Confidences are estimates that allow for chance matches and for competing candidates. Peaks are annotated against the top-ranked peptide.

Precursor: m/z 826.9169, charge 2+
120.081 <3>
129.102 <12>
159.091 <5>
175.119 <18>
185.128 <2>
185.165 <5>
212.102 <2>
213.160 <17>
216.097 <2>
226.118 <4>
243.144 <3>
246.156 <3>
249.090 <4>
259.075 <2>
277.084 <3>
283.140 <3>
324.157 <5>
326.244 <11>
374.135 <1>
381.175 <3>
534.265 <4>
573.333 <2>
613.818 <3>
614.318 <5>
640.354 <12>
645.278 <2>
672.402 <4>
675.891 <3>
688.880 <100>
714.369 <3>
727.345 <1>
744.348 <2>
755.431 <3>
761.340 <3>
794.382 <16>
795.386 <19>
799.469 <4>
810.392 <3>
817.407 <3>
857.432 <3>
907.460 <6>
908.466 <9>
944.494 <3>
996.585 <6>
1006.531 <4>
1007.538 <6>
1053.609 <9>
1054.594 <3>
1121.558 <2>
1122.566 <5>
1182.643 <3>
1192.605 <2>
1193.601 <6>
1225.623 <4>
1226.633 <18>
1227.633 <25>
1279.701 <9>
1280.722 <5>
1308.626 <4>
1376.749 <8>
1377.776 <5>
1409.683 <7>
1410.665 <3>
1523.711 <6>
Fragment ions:
175.119  y1 +R
573.333  y5
672.402  y6 +V
996.585  y9 +PQV
1053.609  y10 +G
1182.643  y11 +E
1279.701  y12 +P
640.354  y12++
1376.749  y13 +P
688.880  y13++
277.084  b2 +M(ox)E
374.135  b3 +P
259.075  b2-H2O
249.090  a2
283.140  internal GPQ
324.157  internal EPP
381.175  internal PPEG
Peptide: M(ox)EPPEGPQVVAEVVR
Estimated confidence: 0.99
PTMs: oxidation on M1
Theoretical neutral mass: 1651.8240 Da
Precursor error: -2.8 ppm
Cleavages seen: 8 of 14
Organism: Frankia alni
Neutral mass: 1651.819 Da
Order not shown by the fragments: M1-E2, P7-V9, A11-V14

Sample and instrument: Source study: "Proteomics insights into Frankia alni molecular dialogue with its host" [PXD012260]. The sample was prepared from Frankia alni ACN14a. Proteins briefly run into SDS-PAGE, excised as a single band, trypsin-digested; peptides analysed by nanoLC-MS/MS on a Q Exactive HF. Experimental condition: strain: ACN14a. Protease for the digest: trypsin.